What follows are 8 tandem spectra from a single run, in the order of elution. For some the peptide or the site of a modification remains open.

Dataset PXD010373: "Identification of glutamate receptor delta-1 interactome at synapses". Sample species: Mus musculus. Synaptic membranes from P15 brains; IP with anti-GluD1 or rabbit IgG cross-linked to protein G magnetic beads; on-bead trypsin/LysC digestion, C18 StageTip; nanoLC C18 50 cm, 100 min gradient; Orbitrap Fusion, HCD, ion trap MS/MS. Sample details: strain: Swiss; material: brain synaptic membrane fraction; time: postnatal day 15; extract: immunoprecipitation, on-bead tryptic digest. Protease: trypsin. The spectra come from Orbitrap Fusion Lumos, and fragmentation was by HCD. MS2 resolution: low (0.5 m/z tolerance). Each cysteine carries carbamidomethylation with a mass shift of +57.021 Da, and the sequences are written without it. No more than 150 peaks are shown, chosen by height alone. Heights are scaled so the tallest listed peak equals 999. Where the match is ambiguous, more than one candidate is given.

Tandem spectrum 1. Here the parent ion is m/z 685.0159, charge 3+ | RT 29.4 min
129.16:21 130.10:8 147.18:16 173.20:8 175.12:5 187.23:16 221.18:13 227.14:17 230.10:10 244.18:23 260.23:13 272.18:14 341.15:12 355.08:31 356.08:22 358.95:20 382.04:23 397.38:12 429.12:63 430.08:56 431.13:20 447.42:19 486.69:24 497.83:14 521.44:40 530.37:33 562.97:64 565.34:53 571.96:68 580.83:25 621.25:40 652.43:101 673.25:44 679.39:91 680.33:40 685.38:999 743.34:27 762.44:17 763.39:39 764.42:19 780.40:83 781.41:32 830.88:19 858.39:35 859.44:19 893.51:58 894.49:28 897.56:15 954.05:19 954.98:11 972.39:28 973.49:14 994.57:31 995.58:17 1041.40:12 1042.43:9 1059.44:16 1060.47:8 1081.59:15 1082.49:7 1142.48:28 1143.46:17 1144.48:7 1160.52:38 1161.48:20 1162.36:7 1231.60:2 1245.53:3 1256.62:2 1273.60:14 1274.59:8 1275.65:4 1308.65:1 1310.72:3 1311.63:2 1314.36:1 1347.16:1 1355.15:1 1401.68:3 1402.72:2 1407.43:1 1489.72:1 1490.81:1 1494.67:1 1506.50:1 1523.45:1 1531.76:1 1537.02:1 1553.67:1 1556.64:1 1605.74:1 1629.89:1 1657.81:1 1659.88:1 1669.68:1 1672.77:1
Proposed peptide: SRPSSDLN(deam)NSTLQSPAHLK [probable]; SRPSSDLNN(deam)STLQSPAHLK [outside chance]
Error: +1.1 ppm; Backbone bonds with an ion: 13 of 18; Residues whose order the peaks leave open: S1-R2, S4-L7, P15-A16
Explained peaks (top candidate):
  652.43 y6
  679.39 precursor-H2O^3
  780.40 y7
  893.51 y8
  565.34 y5
  521.44 b10-H2O^2
  763.39 y7-NH3
  1160.52 b11
  858.39 b8
  530.37 b10^2
  781.41 y7 M+1
  994.57 y9
  972.39 b9
  1142.48 b11-H2O
  894.49 y8 M+1
  743.34 b7
  580.83 b11^2
  486.69 b9^2
  244.18 b2
  129.16 y1-H2O
  1161.48 b11 M+1
  447.42 y8^2
  764.42 y7-NH3 M+1
  954.05 b18^2
  859.44 b8 M+1
  1143.46 b11-H2O M+1
  995.58 y9 M+1
  762.44 y7-H2O
  227.14 b2-NH3
  147.18 y1
  1059.44 b10
  1081.59 y10
  897.56 b17^2
  1273.60 b12
  497.83 y9^2
  973.49 b9 M+1
  260.23 y2
  397.38 y3
  341.15 b3
  1060.47 b10 M+1
  1274.59 b12 M+1
  1082.49 y10 M+1
  1310.72 y12
  1401.68 b13
  1256.62 b12-NH3
  1402.72 b13 M+1
  1311.63 y12 M+1

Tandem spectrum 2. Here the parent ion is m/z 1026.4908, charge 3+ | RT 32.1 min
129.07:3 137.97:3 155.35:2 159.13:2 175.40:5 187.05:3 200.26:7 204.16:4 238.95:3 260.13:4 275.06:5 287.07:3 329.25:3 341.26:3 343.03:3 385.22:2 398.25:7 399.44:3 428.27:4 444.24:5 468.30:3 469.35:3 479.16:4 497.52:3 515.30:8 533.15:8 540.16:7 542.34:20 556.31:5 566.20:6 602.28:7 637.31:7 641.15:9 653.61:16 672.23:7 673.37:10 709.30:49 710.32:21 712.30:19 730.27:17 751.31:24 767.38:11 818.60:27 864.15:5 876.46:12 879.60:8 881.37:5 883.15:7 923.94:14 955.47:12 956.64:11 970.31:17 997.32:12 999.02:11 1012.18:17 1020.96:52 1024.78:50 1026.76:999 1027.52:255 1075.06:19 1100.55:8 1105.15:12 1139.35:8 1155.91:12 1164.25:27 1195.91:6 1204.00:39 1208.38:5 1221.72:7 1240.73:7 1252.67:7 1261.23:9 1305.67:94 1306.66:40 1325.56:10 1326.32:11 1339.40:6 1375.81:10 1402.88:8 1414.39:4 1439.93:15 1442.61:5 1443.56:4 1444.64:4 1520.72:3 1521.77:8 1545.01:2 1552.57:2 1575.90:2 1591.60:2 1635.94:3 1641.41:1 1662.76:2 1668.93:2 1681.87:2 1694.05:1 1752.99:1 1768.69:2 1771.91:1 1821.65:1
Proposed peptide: AKEVEN(deam)EQTPVSEPEEEKGSQPGPPVER [favoured]; AKEVENEQ(deam)TPVSEPEEEKGSQPGPPVER [outside chance]
Explained peaks (top candidate):
  1204.00 y22^2
  818.60 y15^2
  1164.25 b21^2
  751.31 y7
  1075.06 y20^2
  1439.93 y26^2
  1325.56 y24^2
  641.15 y12^2
  1261.23 y23^2
  879.60 y8
  1139.35 y21^2
  200.26 b2
  672.23 b6
  637.31 y6-NH3
  883.15 y16^2
  1442.61 b13
  1443.56 b13 M+1
  428.27 b4
  1520.72 y14-H2O
  1635.94 y15
  329.25 b3
  287.07 y2-NH3
  385.22 y3-H2O

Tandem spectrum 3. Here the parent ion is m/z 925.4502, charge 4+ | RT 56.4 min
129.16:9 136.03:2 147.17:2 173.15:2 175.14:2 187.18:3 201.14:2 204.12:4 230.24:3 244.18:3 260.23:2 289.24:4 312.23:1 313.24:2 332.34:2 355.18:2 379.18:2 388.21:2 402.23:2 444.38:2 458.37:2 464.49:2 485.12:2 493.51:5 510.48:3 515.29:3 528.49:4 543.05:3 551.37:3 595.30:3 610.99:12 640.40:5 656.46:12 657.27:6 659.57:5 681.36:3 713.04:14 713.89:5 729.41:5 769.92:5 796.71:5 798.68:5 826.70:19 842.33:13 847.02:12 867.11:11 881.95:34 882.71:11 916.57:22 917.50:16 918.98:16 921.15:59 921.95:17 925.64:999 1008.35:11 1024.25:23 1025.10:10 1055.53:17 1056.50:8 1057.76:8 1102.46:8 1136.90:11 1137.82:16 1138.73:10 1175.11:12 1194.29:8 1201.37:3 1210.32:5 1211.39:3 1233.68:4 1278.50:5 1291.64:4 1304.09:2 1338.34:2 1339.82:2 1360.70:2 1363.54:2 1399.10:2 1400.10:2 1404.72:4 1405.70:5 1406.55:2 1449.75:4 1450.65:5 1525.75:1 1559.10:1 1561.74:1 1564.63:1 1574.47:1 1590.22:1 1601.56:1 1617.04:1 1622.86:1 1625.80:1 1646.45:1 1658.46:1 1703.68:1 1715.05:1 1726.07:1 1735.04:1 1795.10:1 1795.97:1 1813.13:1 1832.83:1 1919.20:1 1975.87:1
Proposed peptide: RSGHSDSN(deam)GFAGHINLPDLVQQSHSPAGTPTEGLGR isolated at M+1 [probable]
Backbone bonds with an ion: 15 of 35; Residues whose order the peaks leave open: R1-S2, G3-N8, G9-H13, P17-Q21, Q22-S23, P26-A27, G28-T29, P30-E32, L34-G35
Explained peaks:
  881.95 b25^3
  1024.25 y20^2
  826.70 b16^2
  1055.53 y11
  1137.82 y22^2
  713.04 b14^2
  842.33 b8
  656.46 b13^2
  129.16 a1
  1102.46 b21^2
  1056.50 y11 M+1
  1194.29 y23^2
  1210.32 b23^2
  729.41 y7
  796.71 y23^3
  769.92 b15^2
  1278.50 b24^2
  528.49 y11^2
  244.18 b2
  175.14 y1
  173.15 y3^2
  444.38 y9^2
  402.23 y4

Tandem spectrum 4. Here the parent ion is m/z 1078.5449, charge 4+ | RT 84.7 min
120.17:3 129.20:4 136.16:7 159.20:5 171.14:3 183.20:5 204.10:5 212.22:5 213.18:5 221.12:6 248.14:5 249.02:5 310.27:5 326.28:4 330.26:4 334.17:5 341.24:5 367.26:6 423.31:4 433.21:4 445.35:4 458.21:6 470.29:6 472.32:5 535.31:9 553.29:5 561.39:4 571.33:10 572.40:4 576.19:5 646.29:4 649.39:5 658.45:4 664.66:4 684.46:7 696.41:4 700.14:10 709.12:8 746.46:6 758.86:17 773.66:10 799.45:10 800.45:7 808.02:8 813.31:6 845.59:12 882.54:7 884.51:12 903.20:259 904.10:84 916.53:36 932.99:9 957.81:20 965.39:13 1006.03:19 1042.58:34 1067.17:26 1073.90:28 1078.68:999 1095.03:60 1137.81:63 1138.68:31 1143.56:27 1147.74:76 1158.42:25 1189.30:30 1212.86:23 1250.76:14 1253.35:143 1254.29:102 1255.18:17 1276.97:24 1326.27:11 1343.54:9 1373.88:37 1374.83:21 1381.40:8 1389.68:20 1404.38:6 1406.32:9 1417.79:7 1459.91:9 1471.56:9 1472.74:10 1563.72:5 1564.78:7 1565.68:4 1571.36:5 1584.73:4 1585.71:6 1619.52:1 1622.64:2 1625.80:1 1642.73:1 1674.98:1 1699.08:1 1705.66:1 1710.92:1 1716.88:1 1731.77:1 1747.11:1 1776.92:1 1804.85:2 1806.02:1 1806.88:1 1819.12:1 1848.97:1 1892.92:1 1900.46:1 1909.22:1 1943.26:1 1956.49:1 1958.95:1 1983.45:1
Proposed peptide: VAYVQLAHGQTFTFPDLFPEKDPRSPEPLEEELPQQR isolated at M+2 [probable]
Backbone bonds with an ion: 15 of 36; Residues whose order the peaks leave open: A2-Y3, V4-L6, Q10-T13, P15-L17, E20-D22, P23-P26, E27-P28, E30-R37
Explained peaks:
  903.20 y15^2
  1253.35 b22^2
  1095.03 b29^3
  1373.88 y23^2
  916.53 y23^3
  1189.30 y30^3
  1073.90 precursor-H2O^4
  1143.56 y29^3
  1067.17 b19^2
  1212.86 y31^3
  758.86 y19^3
  965.39 y24^3
  1326.27 y34^3
  571.33 y9^2
  709.12 b13^2
  808.02 y20^3
  136.16 imm(Y)
  684.46 y11^2
  882.54 b8
  470.29 b9^2
  1404.38 y36^3

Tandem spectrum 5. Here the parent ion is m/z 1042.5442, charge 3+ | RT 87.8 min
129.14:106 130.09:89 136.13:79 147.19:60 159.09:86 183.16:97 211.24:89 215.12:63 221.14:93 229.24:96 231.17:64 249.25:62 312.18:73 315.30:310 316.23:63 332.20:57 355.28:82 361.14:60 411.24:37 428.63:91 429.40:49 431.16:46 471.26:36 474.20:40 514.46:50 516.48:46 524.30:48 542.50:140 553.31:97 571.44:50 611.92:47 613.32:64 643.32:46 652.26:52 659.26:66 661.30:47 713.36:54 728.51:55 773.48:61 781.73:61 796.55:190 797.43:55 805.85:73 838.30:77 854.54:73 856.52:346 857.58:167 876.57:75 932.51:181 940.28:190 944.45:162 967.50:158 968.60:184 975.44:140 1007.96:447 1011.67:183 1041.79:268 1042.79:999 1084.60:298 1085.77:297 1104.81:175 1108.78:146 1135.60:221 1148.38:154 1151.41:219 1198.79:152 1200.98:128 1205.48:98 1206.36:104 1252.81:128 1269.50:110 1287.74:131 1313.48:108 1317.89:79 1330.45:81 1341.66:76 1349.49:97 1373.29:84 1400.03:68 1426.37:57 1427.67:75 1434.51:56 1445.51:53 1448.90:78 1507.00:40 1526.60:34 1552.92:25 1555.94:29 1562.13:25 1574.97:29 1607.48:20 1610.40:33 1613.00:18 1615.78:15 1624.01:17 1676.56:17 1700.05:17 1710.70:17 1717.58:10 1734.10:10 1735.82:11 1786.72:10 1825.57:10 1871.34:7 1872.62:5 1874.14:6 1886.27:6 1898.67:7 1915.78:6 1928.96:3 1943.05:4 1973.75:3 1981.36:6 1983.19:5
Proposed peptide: KLIPTPGFLPASDSQGSETNPMPPFSIPAK isolated at M+1 [secure]
Backbone bonds with an ion: 13 of 29; Residues whose order the peaks leave open: K1-I3, P4-T5, P6-F8, P10-S12, D13-Q15, S17-T19, P21-M22, P23-S26, P28-A29
Explained peaks:
  856.52 y8
  315.30 y3
  1084.60 y10
  796.55 b16-H2O^2
  857.58 y8 M+1
  967.50 b9
  1198.79 y11
  129.14 y1-H2O
  553.31 b5
  1349.49 b26^2
  355.28 b3
  854.54 b8
  805.85 b16^2
  147.19 y1
  1445.51 b28-H2O^2
  611.92 b12^2
  411.24 y4-NH3
  1552.92 b15

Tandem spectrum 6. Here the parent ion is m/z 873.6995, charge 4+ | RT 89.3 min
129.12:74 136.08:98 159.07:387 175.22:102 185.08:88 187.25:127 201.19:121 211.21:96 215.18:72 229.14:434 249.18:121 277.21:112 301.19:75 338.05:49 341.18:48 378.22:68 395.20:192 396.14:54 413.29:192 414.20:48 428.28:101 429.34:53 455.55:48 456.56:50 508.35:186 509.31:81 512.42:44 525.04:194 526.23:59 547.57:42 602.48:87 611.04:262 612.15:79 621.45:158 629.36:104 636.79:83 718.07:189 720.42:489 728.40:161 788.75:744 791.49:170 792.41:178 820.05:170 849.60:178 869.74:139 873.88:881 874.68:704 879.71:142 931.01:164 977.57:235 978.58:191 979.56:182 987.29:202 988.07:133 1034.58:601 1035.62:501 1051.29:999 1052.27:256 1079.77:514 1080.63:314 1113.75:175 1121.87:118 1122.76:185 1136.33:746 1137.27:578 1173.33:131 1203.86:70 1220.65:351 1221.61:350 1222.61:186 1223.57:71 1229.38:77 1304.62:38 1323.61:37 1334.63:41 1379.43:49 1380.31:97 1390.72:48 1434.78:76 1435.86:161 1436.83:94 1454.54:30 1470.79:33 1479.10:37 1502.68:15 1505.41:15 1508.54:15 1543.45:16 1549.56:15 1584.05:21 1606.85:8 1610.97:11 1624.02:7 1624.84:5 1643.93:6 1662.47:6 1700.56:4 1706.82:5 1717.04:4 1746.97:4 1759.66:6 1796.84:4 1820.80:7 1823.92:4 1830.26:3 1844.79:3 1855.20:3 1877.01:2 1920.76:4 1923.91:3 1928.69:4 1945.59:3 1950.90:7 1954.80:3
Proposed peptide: ERVEDVPIPVHYPPESQQGLWGGEGLILGYR isolated at M+1 [probable]
Backbone bonds with an ion: 19 of 30; Residues whose order the peaks leave open: E1-D5, I8-H11, P13-E15, S16-Q17, G23-E24
Explained peaks:
  1051.29 b18^2
  1136.33 b20^2
  1034.58 y10
  1079.77 b19^2
  720.42 b19^3
  159.07 imm(W)
  1220.65 y11
  611.04 y11^2
  977.57 y9
  987.29 b17^2
  413.29 b7^2
  395.20 y3
  718.07 b12^2
  508.35 y4
  791.49 y7
  728.40 b6
  1435.86 b26^2
  621.45 y5
  879.71 b15^2
  629.36 b5
  175.22 y1
  136.08 imm(Y)
  636.79 b11^2
  509.31 y4 M+1
  1229.38 b21^2
  1434.78 b12
  378.22 y3-NH3
  396.14 y3 M+1
  1379.43 b25^2
  338.05 y2
  1390.72 y13

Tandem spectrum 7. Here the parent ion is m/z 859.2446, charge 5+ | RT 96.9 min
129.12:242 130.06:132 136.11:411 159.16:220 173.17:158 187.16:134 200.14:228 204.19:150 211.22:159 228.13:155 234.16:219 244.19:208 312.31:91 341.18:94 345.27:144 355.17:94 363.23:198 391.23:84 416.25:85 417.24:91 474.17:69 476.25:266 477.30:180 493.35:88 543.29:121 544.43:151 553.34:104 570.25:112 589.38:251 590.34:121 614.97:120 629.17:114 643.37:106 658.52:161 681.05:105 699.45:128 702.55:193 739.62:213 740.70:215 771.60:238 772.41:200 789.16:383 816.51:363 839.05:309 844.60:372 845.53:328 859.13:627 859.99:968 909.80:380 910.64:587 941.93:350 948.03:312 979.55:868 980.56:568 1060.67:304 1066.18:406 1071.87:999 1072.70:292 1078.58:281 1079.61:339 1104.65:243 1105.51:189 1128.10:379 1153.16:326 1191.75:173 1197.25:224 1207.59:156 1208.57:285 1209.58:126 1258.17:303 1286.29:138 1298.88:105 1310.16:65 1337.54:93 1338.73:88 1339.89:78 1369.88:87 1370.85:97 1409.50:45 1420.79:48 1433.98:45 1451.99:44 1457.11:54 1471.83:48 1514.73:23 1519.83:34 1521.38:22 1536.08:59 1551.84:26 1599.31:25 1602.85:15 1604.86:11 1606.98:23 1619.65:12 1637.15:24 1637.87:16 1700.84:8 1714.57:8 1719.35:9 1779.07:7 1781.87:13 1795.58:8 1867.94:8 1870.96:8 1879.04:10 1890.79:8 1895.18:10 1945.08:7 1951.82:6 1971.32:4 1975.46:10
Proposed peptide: GSLADVVGHLRAGDEVLEWN(deam)GKPLPGATNEEVYNIILESK isolated at M+1 [probable]
Backbone bonds with an ion: 20 of 39; Residues whose order the peaks leave open: G1-V6, V7-G8, H9-R11, A12-E15, L17-E18, W19-N20, G21-K22, P23-L24, P25-A27, N29-E30, S39-K40
Explained peaks:
  1071.87 b31^3
  979.55 y8
  980.56 y8 M+1
  136.11 imm(Y)
  789.16 b16^2
  909.80 b18^2
  816.51 y7
  1153.16 b22^2
  948.03 b28^3
  839.05 b24^3
  1060.67 b20^2
  1258.17 b24^2
  1078.58 y9
  476.25 y4
  589.38 y5
  129.12 y1-H2O
  1197.25 b34^3
  159.16 imm(W)
  234.16 y2
  739.62 b15^2
  363.23 y3
  702.55 y6
  1207.59 y10
  345.27 y3-H2O
  699.45 b8
  590.34 y5 M+1
  543.29 b6
  553.34 b11^2
  1370.85 b27^2
  416.25 a5
  1551.84 y13

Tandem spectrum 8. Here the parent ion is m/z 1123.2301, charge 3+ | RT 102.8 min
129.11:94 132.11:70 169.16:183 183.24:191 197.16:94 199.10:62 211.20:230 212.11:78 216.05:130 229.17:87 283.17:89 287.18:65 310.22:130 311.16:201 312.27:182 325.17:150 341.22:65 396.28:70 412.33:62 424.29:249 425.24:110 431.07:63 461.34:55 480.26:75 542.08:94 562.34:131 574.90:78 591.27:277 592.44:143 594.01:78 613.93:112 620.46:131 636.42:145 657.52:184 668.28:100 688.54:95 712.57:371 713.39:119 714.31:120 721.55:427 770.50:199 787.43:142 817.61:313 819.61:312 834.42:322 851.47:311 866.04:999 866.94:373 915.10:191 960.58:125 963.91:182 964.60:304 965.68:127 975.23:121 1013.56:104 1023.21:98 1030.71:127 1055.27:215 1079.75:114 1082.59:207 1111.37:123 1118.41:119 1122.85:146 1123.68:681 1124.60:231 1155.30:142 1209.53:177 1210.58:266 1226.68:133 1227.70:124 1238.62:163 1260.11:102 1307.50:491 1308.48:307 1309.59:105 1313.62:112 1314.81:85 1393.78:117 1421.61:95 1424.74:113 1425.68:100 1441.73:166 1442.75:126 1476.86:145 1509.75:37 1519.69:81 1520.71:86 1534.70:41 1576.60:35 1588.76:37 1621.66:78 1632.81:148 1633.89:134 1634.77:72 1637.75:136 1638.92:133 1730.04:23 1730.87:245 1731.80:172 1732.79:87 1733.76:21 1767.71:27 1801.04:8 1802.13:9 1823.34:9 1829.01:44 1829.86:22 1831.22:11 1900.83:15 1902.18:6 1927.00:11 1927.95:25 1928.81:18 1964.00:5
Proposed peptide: QSPVKTPIPMSFQPVPGGVLPEALDTSHGT(ph)SI [uncertain]; QSPVKTPIPMSFQPVPGGVLPEALDTSHGTS(ph)I [outside chance]; QSPVKTPIPMSFQPVPGGVLPEALDTS(ph)HGTSI [outside chance]; QSPVKTPIPMSFQPVPGGVLPEALDT(ph)SHGTSI [outside chance]
Explained peaks (top candidate):
  866.04 y17^2
  1307.50 y12
  721.55 b13^2
  834.42 b8-NH3
  817.61 y16^2
  819.61 b15^2
  851.47 b8
  1308.48 y12 M+1
  1210.58 y11 or y23^2
  1730.87 y17
  915.10 y19-H3PO4^2
  657.52 b12^2
  963.91 y19^2
  1209.53 y12-H3PO4
  1731.80 y17 M+1
  1441.73 b13
  1632.81 y17-H3PO4
  1637.75 b15
  1638.92 b15 M+1
  216.05 b2
  1442.75 b13 M+1
  1424.74 b13-NH3
  1313.62 b12
  1425.68 b13-NH3 M+1
  1421.61 y14-H3PO4
  1314.81 b12 M+1
  1519.69 y14
  594.01 y5
  132.11 y1
  341.22 y6^2
  412.33 b4
  199.10 b2-NH3
  1829.01 y19-H3PO4
  1576.60 y15
  1927.00 y19